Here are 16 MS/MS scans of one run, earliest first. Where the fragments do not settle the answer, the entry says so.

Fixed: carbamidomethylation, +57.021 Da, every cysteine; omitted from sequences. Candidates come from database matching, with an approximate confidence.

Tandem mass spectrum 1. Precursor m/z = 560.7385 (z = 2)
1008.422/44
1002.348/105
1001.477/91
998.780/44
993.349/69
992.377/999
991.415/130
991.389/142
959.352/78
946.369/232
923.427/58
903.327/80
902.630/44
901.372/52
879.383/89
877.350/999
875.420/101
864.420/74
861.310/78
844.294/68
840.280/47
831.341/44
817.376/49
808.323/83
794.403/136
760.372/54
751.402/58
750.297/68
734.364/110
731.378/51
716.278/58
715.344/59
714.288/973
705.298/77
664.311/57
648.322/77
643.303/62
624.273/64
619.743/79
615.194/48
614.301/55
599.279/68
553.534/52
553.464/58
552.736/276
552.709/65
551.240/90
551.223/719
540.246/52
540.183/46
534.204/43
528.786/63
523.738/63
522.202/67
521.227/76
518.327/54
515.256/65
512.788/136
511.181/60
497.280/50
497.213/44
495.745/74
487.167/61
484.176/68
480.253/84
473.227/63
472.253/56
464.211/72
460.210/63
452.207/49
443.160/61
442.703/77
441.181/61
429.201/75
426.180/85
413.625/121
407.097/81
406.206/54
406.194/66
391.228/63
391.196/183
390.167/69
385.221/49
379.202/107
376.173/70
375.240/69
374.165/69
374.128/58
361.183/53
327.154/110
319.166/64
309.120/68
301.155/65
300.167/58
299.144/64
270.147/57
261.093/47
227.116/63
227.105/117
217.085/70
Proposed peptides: not identified

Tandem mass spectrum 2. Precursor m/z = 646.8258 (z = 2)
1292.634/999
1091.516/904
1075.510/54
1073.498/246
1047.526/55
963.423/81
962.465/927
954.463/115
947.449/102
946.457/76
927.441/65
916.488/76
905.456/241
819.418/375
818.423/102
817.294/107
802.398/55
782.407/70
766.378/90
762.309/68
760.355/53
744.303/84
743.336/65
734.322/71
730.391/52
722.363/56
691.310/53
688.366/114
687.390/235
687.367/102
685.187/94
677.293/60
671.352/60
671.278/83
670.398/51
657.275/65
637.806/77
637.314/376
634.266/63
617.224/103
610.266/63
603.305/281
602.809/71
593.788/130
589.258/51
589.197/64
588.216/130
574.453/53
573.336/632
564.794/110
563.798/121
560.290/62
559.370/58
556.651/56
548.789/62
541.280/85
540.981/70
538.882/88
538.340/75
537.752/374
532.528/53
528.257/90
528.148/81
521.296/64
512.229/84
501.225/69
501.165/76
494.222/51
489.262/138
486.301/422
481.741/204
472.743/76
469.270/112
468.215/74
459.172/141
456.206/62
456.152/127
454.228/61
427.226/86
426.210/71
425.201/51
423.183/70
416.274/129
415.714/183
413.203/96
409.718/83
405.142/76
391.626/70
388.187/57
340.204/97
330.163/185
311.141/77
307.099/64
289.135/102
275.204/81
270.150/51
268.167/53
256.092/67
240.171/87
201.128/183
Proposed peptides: unknown

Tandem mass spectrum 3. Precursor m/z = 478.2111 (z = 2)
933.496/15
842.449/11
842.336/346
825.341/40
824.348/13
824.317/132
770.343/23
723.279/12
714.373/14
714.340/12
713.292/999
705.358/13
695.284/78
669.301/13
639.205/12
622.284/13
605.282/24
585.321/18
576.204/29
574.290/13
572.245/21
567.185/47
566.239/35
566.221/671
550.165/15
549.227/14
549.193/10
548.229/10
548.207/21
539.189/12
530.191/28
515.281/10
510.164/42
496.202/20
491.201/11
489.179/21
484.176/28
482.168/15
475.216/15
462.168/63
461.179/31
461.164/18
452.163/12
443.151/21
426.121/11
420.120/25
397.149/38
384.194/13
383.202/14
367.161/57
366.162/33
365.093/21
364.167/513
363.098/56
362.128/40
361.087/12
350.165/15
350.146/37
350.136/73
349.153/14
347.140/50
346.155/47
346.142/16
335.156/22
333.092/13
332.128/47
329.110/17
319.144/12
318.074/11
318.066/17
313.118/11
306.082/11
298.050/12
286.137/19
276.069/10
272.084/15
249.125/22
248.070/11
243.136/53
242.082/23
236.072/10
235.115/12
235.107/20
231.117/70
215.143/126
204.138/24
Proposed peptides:
- LEFSDCGK, probability 85%
PTMs: only the fixed ones; Calculated mass: 954.4117 Da
Peak identities: y2 at 204.138, a2 at 215.143, internal-FS at 235.107, b2 at 243.136, internal-FSD-H2O at 332.128, y3-H2O at 346.155, y3-NH3 at 347.140, internal-FSD at 350.136, internal-SDC at 363.098, y3 at 364.167, internal-SDCG at 420.120, y4-H2O at 461.179, y4-NH3 at 462.168, internal-FSDC at 510.164, y5-H2O at 548.207, y5-NH3 at 549.193, y5 at 566.221, y6-H2O at 695.284, y6 at 713.292, y7-H2O at 824.317, y7 at 842.336

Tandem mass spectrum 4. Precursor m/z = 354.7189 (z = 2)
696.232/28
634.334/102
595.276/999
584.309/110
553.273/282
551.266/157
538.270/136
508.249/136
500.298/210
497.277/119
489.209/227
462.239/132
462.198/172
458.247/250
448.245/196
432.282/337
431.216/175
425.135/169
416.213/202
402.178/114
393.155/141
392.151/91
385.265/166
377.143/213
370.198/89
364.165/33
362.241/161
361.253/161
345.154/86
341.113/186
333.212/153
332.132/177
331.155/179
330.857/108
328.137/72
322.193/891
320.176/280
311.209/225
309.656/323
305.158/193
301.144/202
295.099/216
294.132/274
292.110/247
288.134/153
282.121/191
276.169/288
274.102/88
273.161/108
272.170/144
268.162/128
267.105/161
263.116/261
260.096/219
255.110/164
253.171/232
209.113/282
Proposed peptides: none found

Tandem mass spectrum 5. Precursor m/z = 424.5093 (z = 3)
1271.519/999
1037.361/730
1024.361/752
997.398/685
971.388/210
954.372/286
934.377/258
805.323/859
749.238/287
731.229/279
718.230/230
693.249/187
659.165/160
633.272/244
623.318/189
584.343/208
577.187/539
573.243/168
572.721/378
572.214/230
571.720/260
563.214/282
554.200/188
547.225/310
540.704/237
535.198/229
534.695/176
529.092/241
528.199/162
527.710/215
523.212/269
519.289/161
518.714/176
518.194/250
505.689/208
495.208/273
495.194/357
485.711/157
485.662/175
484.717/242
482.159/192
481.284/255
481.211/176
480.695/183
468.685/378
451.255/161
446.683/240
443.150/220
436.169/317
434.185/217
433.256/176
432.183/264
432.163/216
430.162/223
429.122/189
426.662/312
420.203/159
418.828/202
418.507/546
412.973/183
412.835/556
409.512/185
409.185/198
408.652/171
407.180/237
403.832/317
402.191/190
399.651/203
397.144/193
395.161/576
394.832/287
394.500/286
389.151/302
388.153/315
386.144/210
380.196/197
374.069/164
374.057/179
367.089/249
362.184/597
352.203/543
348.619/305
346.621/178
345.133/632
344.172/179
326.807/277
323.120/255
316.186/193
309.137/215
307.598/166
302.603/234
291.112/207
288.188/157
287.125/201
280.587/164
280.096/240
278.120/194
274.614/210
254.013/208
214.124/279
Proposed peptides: not identified

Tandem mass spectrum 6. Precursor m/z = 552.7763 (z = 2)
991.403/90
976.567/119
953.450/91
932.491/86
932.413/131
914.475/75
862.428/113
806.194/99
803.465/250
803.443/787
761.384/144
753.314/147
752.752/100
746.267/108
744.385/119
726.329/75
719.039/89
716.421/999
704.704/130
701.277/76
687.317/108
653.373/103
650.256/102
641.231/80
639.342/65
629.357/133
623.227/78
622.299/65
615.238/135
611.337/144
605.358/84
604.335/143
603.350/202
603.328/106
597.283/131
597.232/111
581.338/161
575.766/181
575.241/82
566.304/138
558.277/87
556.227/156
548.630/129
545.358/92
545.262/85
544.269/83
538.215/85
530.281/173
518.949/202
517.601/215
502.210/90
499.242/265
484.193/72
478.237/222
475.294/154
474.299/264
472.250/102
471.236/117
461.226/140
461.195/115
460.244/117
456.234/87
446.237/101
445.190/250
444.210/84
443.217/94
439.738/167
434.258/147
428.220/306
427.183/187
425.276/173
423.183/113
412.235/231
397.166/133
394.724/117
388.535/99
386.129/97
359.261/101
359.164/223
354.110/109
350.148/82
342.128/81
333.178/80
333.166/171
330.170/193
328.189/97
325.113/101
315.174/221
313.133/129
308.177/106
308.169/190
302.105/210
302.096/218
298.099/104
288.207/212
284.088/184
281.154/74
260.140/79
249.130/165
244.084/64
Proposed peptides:
- DGESLEDLVK, probability 80%
Peak identities: b3-H2O at 284.088, b3 at 302.096, y3 at 359.261, internal-SLED at 445.190, b5-H2O at 484.193, b5 at 502.210, y5 at 603.328, y6 at 716.421, b7 at 746.267, y7 at 803.443, y8-H2O at 914.475, y8 at 932.491

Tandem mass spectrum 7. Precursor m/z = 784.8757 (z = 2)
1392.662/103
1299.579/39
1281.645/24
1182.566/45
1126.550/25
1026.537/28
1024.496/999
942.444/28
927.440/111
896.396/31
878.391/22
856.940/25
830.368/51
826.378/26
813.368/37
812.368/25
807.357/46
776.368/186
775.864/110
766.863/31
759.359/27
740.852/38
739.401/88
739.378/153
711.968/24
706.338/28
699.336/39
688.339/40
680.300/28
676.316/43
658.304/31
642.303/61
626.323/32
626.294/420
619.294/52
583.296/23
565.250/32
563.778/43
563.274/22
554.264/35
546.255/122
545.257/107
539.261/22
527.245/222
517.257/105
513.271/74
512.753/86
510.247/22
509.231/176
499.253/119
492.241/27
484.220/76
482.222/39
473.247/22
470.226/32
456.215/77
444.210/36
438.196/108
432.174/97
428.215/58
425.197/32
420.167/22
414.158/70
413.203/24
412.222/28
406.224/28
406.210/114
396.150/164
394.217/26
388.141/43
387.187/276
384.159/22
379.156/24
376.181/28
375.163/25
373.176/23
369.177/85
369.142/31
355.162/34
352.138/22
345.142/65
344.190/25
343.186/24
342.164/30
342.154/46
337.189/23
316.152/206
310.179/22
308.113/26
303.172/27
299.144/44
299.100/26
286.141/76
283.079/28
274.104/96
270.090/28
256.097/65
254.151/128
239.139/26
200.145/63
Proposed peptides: no peptide assigned

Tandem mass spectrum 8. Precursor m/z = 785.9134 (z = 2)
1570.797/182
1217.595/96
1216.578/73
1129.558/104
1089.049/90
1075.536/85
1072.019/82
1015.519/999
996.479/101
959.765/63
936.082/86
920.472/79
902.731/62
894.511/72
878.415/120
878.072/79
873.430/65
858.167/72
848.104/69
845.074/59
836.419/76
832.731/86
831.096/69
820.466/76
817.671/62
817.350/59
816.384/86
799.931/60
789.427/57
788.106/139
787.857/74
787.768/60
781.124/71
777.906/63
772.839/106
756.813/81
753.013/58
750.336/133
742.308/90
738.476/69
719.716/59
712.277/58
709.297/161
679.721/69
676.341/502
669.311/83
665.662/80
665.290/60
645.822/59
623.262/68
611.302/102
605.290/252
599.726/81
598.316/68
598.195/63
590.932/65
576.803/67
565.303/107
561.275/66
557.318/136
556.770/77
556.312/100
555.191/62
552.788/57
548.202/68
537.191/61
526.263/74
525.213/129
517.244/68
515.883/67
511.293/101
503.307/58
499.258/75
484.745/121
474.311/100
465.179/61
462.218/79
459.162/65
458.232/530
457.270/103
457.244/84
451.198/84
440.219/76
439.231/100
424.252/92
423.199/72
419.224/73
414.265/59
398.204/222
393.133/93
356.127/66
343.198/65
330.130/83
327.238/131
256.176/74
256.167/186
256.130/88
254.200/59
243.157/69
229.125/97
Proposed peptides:
- IAAVSNPEIAFPGER, probability 95%
PTMs: none; Calculated mass: 1569.8151 Da
Peak identities: b3 at 256.167, internal-VSNP at 398.204, b5-H2O at 424.252, y4-H2O at 440.219, y4 at 458.232, y9-H2O(2+) at 499.258, b6 at 556.312, y10-NH3(2+) at 556.770, y6 at 676.341, y7 at 789.427, y9 at 1015.519, y10 at 1129.558, y11 at 1216.578

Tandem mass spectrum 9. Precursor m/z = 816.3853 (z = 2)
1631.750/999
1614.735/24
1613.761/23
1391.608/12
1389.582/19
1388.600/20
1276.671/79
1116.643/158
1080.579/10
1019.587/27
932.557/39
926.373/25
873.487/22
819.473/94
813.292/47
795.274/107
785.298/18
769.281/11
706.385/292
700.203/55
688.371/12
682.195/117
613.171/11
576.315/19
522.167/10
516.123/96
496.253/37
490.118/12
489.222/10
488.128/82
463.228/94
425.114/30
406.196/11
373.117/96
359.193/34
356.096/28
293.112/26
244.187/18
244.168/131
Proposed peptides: none found

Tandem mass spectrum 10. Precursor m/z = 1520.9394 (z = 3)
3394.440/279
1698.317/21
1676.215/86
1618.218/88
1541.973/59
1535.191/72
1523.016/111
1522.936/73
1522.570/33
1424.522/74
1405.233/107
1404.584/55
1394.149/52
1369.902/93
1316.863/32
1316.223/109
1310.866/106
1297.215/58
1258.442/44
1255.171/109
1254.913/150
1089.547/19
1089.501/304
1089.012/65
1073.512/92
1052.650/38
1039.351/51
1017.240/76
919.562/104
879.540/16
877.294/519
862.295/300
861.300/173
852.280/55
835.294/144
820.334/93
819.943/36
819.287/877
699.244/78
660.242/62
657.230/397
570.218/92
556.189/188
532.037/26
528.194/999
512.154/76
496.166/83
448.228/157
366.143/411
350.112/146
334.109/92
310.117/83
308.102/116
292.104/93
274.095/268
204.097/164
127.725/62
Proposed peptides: unidentified

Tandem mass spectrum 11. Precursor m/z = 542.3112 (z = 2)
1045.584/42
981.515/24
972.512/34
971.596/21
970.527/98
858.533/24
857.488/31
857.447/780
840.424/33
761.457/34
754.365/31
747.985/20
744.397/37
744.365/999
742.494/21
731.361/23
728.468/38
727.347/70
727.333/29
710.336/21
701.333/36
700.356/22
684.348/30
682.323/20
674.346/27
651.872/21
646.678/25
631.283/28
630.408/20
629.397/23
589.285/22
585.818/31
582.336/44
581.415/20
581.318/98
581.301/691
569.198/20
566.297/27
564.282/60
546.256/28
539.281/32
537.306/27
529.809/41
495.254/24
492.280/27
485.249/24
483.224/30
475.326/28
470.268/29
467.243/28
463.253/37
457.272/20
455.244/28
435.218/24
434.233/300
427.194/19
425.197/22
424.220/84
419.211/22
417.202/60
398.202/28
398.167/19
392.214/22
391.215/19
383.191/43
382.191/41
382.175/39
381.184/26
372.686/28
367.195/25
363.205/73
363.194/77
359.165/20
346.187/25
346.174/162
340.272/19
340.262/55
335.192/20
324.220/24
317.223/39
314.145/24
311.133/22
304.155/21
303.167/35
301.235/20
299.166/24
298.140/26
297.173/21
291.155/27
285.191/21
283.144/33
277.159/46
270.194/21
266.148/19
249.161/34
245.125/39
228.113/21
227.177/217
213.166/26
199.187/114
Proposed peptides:
- LLLYFASTR, probability 95%
PTMs: none; Calculated mass: 1082.6124 Da
Peak identities: b2 at 227.177, y5(2+) at 291.155, b3 at 340.262, y3-NH3 at 346.174, y3 at 363.194, y6(2+) at 372.686, internal-YFA at 382.175, y4-NH3 at 417.202, internal-LYF at 424.220, y4 at 434.233, internal-LLYF at 537.306, y5-NH3 at 564.282, y5 at 581.301, y6-NH3 at 727.347, y6 at 744.365, y7-NH3 at 840.424, y7 at 857.447, y8 at 970.527

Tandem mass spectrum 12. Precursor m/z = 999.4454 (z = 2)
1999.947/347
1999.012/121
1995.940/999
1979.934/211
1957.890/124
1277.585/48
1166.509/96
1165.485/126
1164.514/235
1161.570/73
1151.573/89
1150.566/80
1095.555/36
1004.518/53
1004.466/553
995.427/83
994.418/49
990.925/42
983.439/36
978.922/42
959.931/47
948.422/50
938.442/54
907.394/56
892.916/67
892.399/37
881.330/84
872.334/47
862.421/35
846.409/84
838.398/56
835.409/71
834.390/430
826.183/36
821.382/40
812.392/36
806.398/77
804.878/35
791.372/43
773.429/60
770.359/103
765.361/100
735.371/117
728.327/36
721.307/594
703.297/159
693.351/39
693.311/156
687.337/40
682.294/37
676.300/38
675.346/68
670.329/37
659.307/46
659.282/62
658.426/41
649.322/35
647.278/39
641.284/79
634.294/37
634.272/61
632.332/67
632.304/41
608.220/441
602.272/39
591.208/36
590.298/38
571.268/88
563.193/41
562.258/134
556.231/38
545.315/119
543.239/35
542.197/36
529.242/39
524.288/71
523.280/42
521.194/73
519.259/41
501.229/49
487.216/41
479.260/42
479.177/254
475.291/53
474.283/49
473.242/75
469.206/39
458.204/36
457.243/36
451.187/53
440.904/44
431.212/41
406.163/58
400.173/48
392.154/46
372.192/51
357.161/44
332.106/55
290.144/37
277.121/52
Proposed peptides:
- SEDFELICPNTPDTTMK, probability 75%
Peak identities: b3 at 332.106, b4 at 479.177, b5 at 608.220, a6 at 693.311, b6-H2O at 703.297, b6 at 721.307, a7 at 806.398, b7 at 834.390, precursor-NH3(2+) at 990.925, b8 at 994.418, y9 at 1004.466, y10 at 1164.514, y11 at 1277.585

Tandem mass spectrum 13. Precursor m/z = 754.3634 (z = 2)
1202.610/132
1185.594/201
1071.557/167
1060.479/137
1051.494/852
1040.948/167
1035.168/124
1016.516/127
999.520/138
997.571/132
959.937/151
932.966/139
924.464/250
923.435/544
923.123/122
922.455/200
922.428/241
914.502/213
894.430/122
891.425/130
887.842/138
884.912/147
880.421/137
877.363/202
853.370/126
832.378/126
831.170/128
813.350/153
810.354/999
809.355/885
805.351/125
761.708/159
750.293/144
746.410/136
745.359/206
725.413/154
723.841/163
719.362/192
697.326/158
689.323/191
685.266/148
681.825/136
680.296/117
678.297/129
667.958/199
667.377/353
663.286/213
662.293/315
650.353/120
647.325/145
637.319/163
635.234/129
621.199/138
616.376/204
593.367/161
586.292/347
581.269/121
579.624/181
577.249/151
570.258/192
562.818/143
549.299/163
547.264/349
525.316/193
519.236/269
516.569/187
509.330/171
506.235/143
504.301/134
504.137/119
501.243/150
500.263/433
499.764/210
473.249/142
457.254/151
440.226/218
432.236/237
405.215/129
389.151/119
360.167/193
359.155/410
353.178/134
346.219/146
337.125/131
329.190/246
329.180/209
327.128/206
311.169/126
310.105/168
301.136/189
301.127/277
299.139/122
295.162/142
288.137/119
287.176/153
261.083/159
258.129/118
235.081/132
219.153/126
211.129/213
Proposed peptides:
- LNTQEIFDDWAR, probability 90%
PTMs: none; Calculated mass: 1506.7103 Da
Peak identities: b3-H2O at 311.169, b3 at 329.180, y3 at 432.236, y4 at 547.264, y9-H2O(2+) at 581.269, b5 at 586.292, y5 at 662.293, precursor-H2O(2+) at 745.359, y6 at 809.355, y7 at 922.455, y8 at 1051.494

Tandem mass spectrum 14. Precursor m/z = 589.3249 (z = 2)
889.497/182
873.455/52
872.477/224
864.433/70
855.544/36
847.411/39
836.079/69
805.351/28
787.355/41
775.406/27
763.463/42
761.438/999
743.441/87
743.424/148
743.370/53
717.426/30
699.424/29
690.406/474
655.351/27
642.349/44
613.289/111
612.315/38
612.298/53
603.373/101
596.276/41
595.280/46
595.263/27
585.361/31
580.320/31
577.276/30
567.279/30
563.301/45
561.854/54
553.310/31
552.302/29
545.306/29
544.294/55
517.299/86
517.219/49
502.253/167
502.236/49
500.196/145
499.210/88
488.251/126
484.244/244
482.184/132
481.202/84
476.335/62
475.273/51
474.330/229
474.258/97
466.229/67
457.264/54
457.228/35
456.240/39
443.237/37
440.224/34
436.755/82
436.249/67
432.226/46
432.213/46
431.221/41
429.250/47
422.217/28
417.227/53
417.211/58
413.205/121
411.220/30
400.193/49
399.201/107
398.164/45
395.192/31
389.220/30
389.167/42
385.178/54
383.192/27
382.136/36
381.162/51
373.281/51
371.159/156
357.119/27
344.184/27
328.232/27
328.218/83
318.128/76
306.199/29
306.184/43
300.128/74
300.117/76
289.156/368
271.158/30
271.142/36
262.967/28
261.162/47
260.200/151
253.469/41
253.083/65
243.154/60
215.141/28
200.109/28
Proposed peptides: no peptide assigned

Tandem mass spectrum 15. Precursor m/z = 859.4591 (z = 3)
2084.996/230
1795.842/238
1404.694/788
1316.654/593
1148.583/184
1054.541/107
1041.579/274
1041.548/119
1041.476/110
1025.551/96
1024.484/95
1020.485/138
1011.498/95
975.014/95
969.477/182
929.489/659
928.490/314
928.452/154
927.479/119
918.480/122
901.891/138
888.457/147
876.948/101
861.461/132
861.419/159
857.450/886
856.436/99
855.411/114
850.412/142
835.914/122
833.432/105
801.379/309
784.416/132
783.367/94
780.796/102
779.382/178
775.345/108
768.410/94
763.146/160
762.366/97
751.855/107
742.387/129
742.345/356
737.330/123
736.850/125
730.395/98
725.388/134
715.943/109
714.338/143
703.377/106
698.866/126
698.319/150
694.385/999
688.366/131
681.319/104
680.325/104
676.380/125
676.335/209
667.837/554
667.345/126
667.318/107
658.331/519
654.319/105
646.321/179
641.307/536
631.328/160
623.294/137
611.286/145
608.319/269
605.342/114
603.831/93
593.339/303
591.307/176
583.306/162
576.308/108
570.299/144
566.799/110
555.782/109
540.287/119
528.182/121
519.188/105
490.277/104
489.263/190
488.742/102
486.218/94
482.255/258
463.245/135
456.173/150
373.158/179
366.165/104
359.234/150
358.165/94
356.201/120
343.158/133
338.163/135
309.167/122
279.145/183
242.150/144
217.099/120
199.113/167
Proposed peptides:
- SVIEDVKNTYTTALLAYTFSLAR, probability 90%
PTMs: none; Calculated mass: 2575.3534 Da
Peak identities: y3 at 359.234, internal-TYT at 366.165, y5-NH3 at 576.308, y5 at 593.339, b12-H2O(2+) at 667.345, b12-NH3(2+) at 667.837, b12(2+) at 676.335, y6-H2O at 676.380, y6 at 694.385, b14(2+) at 768.410, y7 at 857.450, y8 at 928.490, b9-NH3 at 969.477, y9 at 1041.579, b13-H2O at 1404.694

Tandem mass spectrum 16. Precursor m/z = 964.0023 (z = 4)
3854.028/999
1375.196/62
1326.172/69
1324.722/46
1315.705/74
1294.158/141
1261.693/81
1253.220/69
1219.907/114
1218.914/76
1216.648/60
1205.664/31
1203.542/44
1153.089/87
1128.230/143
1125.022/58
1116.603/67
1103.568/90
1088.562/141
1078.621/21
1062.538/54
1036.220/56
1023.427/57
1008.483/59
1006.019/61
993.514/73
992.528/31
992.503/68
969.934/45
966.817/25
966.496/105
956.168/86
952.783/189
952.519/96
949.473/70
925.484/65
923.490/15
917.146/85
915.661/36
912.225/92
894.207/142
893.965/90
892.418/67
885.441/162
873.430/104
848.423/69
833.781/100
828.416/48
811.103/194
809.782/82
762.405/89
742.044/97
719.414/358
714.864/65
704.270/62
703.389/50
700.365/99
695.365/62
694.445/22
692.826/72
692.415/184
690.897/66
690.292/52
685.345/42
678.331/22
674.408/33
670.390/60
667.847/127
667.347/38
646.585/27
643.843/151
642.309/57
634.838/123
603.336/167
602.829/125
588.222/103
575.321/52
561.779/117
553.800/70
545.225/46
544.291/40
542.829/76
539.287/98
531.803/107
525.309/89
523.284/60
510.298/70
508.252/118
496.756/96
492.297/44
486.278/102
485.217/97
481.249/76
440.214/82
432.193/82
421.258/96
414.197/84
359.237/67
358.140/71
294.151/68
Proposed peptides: no peptide assigned

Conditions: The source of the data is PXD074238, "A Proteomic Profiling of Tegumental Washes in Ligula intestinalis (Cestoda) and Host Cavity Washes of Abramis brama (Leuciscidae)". The study characterises the host–parasite interface between Ligula intestinalis plerocercoids and their fish host, the common bream. Proteomes of tegumental washes from the parasite surface and of body cavity washes from infected and uninfected bream were compared, with each sample run in duplicate. Washes in PBS with protease inhibitors; SDS lysis, TCEP reduction, chloroacetamide alkylation, S-Trap trypsin digestion; nano-LC on Aurora C18 column, 70-min gradient; timsTOF Pro positive-mode DDA-PASEF. Sample conditions: extract: PBS wash with protease inhibitors. Digest: trypsin. Mass spectrometer: timsTOF Pro.